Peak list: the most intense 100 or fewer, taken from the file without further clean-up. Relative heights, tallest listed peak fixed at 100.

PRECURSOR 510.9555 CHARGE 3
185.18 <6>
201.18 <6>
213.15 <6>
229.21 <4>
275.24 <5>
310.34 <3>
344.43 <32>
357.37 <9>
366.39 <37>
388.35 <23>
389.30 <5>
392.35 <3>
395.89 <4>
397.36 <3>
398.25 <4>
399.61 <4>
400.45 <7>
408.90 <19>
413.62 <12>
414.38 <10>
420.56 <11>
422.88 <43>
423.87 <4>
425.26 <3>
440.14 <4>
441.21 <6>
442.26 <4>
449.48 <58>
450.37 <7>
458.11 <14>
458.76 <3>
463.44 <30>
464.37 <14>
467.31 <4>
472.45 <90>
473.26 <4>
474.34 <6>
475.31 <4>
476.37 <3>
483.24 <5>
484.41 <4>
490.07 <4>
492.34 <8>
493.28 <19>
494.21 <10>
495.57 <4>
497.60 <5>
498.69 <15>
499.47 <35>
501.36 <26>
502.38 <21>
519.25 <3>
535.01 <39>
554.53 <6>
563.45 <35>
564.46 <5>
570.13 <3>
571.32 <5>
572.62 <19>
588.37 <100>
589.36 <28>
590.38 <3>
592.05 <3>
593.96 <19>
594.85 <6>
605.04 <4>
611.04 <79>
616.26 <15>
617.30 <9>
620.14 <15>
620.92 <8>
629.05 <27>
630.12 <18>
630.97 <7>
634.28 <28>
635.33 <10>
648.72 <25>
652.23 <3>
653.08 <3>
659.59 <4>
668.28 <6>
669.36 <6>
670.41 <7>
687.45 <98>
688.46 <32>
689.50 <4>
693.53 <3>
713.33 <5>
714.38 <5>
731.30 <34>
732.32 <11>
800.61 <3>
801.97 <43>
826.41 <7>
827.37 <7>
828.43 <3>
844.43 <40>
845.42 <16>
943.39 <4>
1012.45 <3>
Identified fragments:
y2 +QK	275.24
y3 +L	388.35
y4 +L	501.36
y5 +S	588.37
y6 +V	687.45
y6²⁺	344.43
y7 +L	800.61
y8²⁺ +P	449.48
y10²⁺ +LD	563.45
b5	519.25
b6 +D	634.28
b7 +P	731.30
b7²⁺	366.39
b8 +L	844.43
b8²⁺	422.88
b9²⁺ +V	472.45
b11²⁺ +SL	572.62
b12²⁺ +L	629.05
y5-NH3	571.32
y6-NH3	670.41
b6-H2O	616.26
b7-H2O	713.33
b7-H2O²⁺	357.37
b8-H2O	826.41
b9-H2O²⁺	463.44
b12-H2O²⁺ or y12²⁺	620.14
y3 iso1	389.30
y5 iso1	589.36
b6 iso1	635.33
y6 iso1	688.46
b7 iso1	732.32
b8 iso1	845.42
First choice: QYGGLDPLVSLLQK
Match probability: 99%
Other candidates: nothing close
Chemical formula: C70H115N17O21; Calculated monoisotopic mass: 1529.8453 Da; Error: -0.4 ppm; Share of listed intensity explained: 58%; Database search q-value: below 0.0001; Order not fixed by the main ion series: Q1-G4, Q13-K14

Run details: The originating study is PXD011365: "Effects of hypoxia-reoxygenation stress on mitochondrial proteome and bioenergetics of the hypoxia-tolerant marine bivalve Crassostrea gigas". Sample from Magallana gigas. Conditions of this sample: material: gill mitochondria; extract: phosphoprotein-enriched mitochondrial proteins. The proteins were cleaved with trypsin. The fragment scans are low resolution (about ±0.5 m/z).